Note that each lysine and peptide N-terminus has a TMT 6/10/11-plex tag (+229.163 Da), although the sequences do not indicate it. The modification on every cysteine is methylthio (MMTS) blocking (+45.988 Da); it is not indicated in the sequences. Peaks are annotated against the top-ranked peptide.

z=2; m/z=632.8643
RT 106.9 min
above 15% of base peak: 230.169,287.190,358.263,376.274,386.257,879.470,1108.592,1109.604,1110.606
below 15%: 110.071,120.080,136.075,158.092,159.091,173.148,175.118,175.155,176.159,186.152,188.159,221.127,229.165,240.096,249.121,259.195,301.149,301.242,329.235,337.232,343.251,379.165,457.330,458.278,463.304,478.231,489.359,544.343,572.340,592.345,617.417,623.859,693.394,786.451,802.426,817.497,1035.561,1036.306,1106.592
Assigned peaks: 159.091 Imm-W; 230.169 cleaved tag; 259.195 a1; 287.190 b1; 358.263 a2; 376.274 y1; 386.257 b2; 463.304 y2; 544.343 a3; 572.340 b3; 592.345 y3; 623.859 prec-H2O++; 693.394 y4; 802.426 b5; 879.470 y5
First choice: GVWTESK
Estimated confidence: confident
Also possible: none
PTMs: only the fixed ones
Error: -7.0 ppm
Matched intensity: 57%
Backbone bonds with an ion: 6 of 6
Observed mass: 1263.714 Da

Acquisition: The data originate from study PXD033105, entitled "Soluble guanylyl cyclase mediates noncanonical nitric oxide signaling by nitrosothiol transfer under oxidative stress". Organisms in this study: Mus musculus and Rattus norvegicus. The proteins had been digested by trypsin. Tandem mass spectra were obtained on Q Exactive HF.